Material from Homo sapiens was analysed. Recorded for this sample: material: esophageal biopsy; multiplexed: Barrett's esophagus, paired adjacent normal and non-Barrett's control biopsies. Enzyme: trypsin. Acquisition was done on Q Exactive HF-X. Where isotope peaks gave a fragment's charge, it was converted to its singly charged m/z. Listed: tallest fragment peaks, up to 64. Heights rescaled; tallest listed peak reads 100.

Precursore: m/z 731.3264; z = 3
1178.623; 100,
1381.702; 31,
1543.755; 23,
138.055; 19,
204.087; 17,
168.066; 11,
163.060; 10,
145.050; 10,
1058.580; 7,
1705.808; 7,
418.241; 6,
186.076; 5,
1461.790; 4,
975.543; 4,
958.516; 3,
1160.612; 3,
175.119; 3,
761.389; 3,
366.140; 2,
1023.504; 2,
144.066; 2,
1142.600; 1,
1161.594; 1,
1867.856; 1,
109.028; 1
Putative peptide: (tmt)-VN(HexNAc2Hex5)DTAAR
Match probability: 0.90
Modifications: a TMT 6/10/11-plex tag on the N-terminus and an N-glycan of composition HexNAc2Hex5 on N2
Matched intensity: 84%
Backbone bonds with an ion: 2 of 6
Protein's organism: Homo sapiens
Ion assignments: 1178.623: Y1 | 1381.702: Y2 | 1543.755: Y3 | 138.055: oxonium HexNAc fragment | 204.087: oxonium HexNAc | 168.066: oxonium HexNAc-2H2O | 1705.808: Y4 | 418.241: y4 | 186.076: oxonium HexNAc-H2O | 975.543: Y0 | 175.119: y1 | 366.140: oxonium HexHexNAc | 144.066: oxonium HexNAc fragment | 1867.856: Y5